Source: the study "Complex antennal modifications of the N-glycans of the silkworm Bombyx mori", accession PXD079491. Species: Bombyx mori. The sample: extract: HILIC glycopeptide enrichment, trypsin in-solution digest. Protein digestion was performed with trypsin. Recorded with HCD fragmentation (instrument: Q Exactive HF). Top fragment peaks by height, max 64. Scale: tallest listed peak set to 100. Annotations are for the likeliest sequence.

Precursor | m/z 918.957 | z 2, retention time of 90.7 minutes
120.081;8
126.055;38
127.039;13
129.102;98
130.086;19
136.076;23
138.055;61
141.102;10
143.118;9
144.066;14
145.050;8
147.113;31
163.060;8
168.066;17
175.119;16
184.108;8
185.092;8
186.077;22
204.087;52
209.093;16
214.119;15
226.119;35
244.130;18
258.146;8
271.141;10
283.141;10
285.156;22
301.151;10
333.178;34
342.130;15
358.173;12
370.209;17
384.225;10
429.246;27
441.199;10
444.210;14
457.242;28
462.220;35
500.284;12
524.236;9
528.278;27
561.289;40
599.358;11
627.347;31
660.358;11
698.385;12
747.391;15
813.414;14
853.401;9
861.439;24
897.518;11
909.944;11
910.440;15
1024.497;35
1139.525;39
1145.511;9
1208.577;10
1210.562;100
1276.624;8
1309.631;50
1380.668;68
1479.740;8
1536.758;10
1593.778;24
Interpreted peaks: 147.113 (y1 +K); 333.178 (y3 +GE); 462.220 (y4 +E); 561.289 (y5 +V); 660.358 (y6 +V); 747.391 (y7 +S); 861.439 (y8 +N); 1024.497 (y9 +Y); 1139.525 (y10 +D); 1210.562 (y11 +A); 1309.631 (y12 +V); 1380.668 (y13 +A); 1479.740 (y14 +V); 1536.758 (y15 +G); 1593.778 (y16 +G); 244.130 (b2 +DK); 301.151 (b3 +G); 358.173 (b4 +G); 457.242 (b5 +V); 528.278 (b6 +A); 627.347 (b7 +V); 698.385 (b8 +A); 813.414 (b9 +D); 1276.624 (b13); 129.102 (y1-H2O); 130.086 (y1-NH3); 258.146 (y2-H2O); 444.210 (y4-H2O); 226.119 (b2-H2O); 283.141 (b3-H2O); 429.246 (a5); 500.284 (a6); 909.944 (precursor-H2O^2+); 910.440 (precursor-NH3^2+); 214.119 (internal GGV); 285.156 (internal GGVA); 136.076 (imm. Y)
Proposed peptide: DKGGVAVADYNSVVEGEK
Est. probability: 99%
Mods: none | Monoisotopic mass: 1835.8901 Da | Intensity explained: 70% | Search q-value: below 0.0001 | Measured neutral mass: 1835.899 Da | Stretches of unproven order: D1-K2, G16-E17